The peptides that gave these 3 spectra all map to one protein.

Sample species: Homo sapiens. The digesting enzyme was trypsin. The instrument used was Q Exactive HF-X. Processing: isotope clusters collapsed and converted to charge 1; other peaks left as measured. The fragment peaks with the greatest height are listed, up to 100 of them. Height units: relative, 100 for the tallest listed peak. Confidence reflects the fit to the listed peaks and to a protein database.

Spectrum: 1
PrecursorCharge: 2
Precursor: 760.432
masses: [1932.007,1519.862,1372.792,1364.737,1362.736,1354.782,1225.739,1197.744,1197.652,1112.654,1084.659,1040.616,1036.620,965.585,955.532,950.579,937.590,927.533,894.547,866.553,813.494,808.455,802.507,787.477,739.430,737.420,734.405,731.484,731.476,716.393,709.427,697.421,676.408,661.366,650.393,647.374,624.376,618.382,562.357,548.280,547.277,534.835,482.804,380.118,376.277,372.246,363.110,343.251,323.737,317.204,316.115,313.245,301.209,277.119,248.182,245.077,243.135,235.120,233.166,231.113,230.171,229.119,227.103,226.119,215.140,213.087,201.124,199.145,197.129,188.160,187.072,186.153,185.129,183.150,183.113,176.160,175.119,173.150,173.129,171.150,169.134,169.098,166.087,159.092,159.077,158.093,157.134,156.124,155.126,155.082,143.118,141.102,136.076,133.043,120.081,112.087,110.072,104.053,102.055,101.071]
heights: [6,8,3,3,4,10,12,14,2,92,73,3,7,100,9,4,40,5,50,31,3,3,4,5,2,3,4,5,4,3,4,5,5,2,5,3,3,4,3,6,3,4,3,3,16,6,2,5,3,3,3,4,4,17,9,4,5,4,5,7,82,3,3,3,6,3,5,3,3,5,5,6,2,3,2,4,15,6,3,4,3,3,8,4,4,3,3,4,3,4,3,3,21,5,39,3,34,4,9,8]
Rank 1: [TMT6plex]-SK[TMT6plex]GYAFIEF
Probability correct: 0.99
Also possible: none close
Peak annotations: 166.087 y1; 317.204 b1; 731.484 b3; 894.547 b4; 965.585 b5; 1112.654 b6; 1225.739 b7; 1354.782 b8; 277.119 y2-H2O; 866.553 a4; 937.590 a5; 1084.659 a6; 1197.744 a7; 1519.862 parent; 102.055 Imm-E; 120.081 Imm-F; 136.076 Imm-Y; 230.171 intact tag

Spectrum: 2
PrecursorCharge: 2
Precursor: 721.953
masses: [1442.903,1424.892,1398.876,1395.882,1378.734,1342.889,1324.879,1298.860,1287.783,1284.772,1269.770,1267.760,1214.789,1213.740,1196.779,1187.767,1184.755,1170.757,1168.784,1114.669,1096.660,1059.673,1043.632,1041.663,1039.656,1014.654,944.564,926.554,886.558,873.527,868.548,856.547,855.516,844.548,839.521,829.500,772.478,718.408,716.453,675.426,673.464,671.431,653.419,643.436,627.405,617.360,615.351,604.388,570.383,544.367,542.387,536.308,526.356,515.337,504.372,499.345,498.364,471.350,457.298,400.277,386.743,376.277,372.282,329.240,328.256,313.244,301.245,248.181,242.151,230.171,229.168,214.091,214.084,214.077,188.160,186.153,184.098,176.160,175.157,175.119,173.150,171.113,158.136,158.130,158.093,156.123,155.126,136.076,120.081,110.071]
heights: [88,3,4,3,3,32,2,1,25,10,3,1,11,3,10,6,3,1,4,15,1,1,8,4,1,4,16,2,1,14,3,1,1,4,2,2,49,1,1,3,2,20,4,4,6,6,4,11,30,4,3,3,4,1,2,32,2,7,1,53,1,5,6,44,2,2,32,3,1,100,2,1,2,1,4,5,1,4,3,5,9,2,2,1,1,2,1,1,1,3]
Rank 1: [TMT6plex]-VAVATPAK[Succinyl]K[TMT6plex]
Probability correct: 0.90
Also possible: none close
Peak annotations: 376.277 y1; 604.388 y2; 675.426 y3; 772.478 y4; 386.743 y4++; 873.527 y5; 944.564 y6; 1043.632 y7; 1114.669 y8; 329.240 b1; 400.277 b2; 499.345 b3; 570.383 b4; 671.431 b5; 839.521 b7; 855.516 y5-H2O; 926.554 y6-H2O; 1096.660 y8-H2O; 653.419 b5-H2O; 301.245 a1; 372.282 a2; 471.350 a3; 542.387 a4; 643.436 a5; 1442.903 parent; 171.113 AV internal; 242.151 AVA internal; 230.171 intact tag

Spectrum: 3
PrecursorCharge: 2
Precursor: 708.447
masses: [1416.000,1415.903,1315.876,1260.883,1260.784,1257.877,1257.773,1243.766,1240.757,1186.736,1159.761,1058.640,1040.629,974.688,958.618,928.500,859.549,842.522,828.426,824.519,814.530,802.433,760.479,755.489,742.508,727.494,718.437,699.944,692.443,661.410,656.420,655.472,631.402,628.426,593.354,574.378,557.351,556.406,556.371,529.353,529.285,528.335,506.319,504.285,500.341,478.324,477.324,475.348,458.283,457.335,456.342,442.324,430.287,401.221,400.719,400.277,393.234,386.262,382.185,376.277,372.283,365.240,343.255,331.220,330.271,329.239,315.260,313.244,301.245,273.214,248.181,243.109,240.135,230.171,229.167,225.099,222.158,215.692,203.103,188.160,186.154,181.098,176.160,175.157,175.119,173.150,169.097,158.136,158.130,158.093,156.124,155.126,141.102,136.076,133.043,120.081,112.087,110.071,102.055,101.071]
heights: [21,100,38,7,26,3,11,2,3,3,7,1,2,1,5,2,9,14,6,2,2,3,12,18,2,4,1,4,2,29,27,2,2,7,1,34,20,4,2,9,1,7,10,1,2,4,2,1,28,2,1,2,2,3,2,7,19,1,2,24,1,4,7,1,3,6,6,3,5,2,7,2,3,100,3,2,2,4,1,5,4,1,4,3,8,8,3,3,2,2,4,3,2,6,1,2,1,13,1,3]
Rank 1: [TMT6plex]-K[Succinyl]VVVSPTK[TMT6plex]
Probability correct: 0.90
Also possible: none close
Peak annotations: 376.277 y1; 477.324 y2; 574.378 y3; 661.410 y4; 760.479 y5; 859.549 y6; 958.618 y7; 458.283 b1; 557.351 b2; 656.420 b3; 755.489 b4; 842.522 b5; 1040.629 b7; 556.371 y3-H2O; 430.287 a1; 529.353 a2; 628.426 a3; 727.494 a4; 814.530 a5; 230.171 intact tag

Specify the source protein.
Nucleolin (NCL, P19338).

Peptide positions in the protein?
KVVVSPTK (63-70), VAVATPAKK (72-80), SKGYAFIEF (522-530).

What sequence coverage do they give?
The peptides cover 26 of the 710 residues, i.e. 4%.